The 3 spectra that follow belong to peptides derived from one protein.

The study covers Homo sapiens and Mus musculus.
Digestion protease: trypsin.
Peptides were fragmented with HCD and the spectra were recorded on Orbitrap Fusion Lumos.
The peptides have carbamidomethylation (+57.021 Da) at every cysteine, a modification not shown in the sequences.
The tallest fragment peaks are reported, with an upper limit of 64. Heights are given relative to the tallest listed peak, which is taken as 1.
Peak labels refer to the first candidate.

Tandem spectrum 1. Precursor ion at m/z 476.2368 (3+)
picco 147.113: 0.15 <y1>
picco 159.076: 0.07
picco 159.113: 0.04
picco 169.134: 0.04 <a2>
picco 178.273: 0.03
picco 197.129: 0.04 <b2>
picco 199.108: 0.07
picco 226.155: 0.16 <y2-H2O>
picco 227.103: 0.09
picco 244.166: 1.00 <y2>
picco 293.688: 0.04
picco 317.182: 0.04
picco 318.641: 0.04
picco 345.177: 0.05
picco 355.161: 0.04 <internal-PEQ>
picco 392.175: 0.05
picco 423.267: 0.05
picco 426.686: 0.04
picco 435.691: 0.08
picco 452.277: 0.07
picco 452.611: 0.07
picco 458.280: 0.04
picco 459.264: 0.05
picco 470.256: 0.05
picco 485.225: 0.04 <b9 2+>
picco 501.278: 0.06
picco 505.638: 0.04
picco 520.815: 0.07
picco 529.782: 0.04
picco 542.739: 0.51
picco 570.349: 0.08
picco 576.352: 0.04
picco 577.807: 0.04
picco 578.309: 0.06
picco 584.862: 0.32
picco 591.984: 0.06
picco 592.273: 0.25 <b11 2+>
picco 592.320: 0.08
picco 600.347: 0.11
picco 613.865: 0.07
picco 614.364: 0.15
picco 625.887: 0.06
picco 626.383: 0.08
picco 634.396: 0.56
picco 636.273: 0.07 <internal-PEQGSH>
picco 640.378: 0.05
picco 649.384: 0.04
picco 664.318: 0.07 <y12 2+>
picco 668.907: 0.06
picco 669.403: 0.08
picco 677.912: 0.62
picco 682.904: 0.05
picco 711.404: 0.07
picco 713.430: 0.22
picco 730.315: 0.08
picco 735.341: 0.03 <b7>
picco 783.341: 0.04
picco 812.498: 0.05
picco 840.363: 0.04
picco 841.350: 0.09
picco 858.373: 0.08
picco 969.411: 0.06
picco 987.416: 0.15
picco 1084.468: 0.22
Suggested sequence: VPEQGSHFSVDPK - 0.99

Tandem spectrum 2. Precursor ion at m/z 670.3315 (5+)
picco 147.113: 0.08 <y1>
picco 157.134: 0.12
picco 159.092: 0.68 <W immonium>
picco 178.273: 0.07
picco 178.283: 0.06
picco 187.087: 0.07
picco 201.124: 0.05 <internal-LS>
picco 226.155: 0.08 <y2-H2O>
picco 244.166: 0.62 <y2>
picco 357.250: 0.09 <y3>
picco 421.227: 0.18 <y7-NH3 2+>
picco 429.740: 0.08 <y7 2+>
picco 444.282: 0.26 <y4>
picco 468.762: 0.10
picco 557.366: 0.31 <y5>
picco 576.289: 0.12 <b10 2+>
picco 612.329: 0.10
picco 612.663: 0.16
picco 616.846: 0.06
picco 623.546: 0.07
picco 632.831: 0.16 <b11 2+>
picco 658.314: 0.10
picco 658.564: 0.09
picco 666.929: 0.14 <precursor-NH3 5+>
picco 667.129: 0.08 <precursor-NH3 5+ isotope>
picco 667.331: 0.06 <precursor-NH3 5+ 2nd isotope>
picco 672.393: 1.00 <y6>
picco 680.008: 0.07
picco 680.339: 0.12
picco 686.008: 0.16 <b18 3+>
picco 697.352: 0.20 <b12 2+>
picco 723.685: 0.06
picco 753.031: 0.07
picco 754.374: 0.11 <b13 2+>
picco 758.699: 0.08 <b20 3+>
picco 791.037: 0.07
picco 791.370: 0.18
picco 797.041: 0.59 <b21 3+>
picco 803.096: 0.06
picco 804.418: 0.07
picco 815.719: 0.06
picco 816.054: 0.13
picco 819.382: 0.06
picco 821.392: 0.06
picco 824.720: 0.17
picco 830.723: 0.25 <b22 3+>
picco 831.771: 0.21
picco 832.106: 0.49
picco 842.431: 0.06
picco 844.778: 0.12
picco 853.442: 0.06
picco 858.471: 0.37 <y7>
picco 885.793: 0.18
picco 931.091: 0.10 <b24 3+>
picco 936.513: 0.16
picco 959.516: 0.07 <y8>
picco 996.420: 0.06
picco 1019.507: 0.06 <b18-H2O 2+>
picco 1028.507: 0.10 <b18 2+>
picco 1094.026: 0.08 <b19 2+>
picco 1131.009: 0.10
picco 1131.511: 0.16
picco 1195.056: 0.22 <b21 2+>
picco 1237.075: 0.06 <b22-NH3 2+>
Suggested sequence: KTEVSRYESALENFSRASMSDTWDLSLPK - 0.99

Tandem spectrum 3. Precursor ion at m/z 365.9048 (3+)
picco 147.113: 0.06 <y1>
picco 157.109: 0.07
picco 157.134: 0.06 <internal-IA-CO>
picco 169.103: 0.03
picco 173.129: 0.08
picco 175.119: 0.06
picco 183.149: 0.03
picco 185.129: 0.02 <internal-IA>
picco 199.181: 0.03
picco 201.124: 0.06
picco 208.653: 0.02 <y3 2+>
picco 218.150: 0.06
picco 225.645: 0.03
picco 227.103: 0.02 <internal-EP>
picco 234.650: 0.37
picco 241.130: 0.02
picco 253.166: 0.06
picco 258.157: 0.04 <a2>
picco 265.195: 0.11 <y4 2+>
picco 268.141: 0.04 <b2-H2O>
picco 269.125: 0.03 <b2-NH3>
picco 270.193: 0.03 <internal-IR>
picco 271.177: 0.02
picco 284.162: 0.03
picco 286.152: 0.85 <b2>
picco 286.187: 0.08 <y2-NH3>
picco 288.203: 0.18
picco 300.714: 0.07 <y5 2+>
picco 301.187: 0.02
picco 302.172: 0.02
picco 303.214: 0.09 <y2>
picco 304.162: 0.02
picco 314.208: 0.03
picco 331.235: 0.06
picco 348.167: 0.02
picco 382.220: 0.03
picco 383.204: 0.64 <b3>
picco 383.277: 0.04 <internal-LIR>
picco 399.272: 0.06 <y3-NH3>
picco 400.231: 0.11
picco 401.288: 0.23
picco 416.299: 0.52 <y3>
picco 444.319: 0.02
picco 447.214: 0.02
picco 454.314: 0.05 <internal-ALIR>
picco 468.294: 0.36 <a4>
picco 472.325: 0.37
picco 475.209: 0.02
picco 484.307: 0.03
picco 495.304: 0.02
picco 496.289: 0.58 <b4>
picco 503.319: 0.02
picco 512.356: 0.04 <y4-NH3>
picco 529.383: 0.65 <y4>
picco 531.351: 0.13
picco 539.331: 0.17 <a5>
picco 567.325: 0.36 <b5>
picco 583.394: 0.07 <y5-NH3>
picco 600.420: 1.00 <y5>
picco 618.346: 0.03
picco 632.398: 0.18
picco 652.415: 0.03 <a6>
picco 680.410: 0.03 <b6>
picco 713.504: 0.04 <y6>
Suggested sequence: REPIALIRK - 0.99

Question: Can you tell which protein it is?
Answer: Centrosomal protein of 192 kDa (CEP192, Q8TEP8, Homo sapiens).